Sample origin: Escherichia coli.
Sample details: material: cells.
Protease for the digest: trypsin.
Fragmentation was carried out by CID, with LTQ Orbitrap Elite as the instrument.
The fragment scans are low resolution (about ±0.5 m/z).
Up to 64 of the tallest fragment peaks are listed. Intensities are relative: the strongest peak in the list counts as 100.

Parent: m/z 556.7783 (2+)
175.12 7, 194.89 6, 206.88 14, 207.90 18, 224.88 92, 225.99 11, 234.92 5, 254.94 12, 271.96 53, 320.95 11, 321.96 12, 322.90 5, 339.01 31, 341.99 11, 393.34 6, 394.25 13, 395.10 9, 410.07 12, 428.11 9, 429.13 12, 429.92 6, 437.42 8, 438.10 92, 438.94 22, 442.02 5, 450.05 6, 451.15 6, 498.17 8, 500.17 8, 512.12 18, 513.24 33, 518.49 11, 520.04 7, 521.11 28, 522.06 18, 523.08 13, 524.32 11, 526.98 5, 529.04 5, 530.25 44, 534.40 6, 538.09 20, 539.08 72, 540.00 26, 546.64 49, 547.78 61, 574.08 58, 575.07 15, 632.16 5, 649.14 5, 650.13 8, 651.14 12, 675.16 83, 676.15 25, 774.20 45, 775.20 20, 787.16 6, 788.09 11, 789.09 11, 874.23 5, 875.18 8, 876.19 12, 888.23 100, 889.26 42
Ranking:
1) SHNVTPNTSR, 99%
Mods: none | Elemental formula: C44H73N17O17 | Theoretical neutral mass: 1111.5370 Da | Mass error: +4.5 ppm | Matched intensity: 64% | From protein: Low-affinity putrescine importer PlaP (plaP, P0AA48) | Protein's organism: Escherichia coli | Residues whose order the peaks leave open: P6-S9
Interpreted peaks:
175.12	y(1)
574.08	y(5)
675.16	y(6)
774.20	y(7)
888.23	y(8)
513.24	y(9)^2+
224.88	b(2)
339.01	b(3)
438.10	b(4)
539.08	b(5)
206.88	b(2)-H2O
320.95	b(3)-H2O
321.96	b(3)-NH3
521.11	b(5)-H2O
410.07	a(4)
547.78	p-H2O^2+
438.94	b(4) iso1
540.00	b(5) iso1
575.07	y(5) iso1
676.15	y(6) iso1
775.20	y(7) iso1
889.26	y(8) iso1